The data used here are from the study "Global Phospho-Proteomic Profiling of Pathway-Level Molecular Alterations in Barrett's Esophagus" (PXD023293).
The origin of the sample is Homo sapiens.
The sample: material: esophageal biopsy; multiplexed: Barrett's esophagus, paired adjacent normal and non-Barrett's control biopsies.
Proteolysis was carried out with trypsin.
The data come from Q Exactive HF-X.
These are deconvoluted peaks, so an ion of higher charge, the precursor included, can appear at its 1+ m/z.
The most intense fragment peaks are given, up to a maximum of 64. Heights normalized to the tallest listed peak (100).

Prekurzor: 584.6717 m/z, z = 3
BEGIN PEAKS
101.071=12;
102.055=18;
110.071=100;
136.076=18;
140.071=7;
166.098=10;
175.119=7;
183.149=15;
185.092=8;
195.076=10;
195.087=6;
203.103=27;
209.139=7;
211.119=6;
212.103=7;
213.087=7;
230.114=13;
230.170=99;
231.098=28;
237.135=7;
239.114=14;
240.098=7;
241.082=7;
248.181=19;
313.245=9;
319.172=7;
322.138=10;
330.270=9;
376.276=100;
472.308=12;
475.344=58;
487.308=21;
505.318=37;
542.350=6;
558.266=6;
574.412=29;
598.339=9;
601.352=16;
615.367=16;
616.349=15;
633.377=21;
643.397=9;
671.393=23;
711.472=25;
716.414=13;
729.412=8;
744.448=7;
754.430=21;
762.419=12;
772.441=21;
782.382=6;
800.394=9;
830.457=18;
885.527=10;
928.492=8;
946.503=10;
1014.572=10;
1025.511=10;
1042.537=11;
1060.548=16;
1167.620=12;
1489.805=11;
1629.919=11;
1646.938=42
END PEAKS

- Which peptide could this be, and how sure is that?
  HTGYVIELQHVVK(tmt)
Confidence: firm
Runners-up: none in contention

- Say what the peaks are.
  101.071 (immonium Q), 102.055 (immonium E), 110.071 (immonium H), 136.076 (immonium Y), 211.119 (a2), 230.170 (cleaved tag), 239.114 (b2), 322.138 (internal-TGY), 376.276 (y1), 475.344 (y2), 558.266 (b5), 574.412 (y3), 711.472 (y4), 782.382 (b7-H2O), 800.394 (b7)